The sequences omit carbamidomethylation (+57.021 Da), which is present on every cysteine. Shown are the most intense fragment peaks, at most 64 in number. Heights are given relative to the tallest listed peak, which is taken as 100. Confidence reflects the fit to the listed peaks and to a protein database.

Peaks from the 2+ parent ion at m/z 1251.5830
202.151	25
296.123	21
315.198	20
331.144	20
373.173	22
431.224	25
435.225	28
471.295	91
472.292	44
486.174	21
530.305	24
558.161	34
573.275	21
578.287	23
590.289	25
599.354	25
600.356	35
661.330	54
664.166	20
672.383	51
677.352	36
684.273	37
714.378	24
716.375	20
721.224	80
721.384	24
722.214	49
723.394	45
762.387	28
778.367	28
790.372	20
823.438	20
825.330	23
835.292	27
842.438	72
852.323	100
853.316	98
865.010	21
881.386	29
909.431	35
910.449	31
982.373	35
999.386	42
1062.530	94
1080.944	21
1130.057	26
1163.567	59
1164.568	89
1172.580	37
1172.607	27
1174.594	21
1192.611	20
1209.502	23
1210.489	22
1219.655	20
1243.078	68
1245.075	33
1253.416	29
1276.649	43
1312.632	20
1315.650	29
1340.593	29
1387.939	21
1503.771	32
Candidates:
* EDGCNYIFNLLTGYQDQPAGVK - good
Modifications: only the fixed ones | Formula: C110H164N28O37S | Calculated monoisotopic mass: 2501.1533 Da | Share of listed intensity explained: 41% | Cleavages seen: 9 of 21 | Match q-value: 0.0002 | Neutral mass: 2501.151 Da
Peak identities:
202.151	25 ?
296.123	21 ?
315.198	20 ?
331.144	20 ?
373.173	22 ?
431.224	25 ?
435.225	28 LTGY internal
471.295	91 y5+
472.292	44 ?
486.174	21 ?
530.305	24 ?
558.161	34 b5-H2O+
573.275	21 y11-H2O++
578.287	23 ?
590.289	25 ?
599.354	25 y6+
600.356	35 ?
661.330	54 ?
664.166	20 ?
672.383	51 ?
677.352	36 ?
684.273	37 ?
714.378	24 y7+
716.375	20 ?
721.224	80 b6-H2O+
721.384	24 ?
722.214	49 b6-NH3+
723.394	45 ?
762.387	28 ?
778.367	28 ?
790.372	20 ?
823.438	20 ?
825.330	23 ?
835.292	27 b7-NH3+
842.438	72 y8+
852.323	100 b7+
853.316	98 ?
865.010	21 ?
881.386	29 ?
909.431	35 ?
910.449	31 ?
982.373	35 b8-NH3+
999.386	42 b8+
1062.530	94 y10+
1080.944	21 ?
1130.057	26 ?
1163.567	59 y11+
1164.568	89 ?
1172.580	37 ?
1172.607	27 ?
1174.594	21 ?
1192.611	20 ?
1209.502	23 b10-NH3+
1210.489	22 ?
1219.655	20 ?
1243.078	68 p-NH3++
1245.075	33 ?
1253.416	29 ?
1276.649	43 y12+
1312.632	20 ?
1315.650	29 ?
1340.593	29 ?
1387.939	21 ?
1503.771	32 y14+

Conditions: Organism(s): Adineta vaga. The sample: material: whole animal soluble protein extract. The protease here was trypsin. Recorded on timsTOF Pro.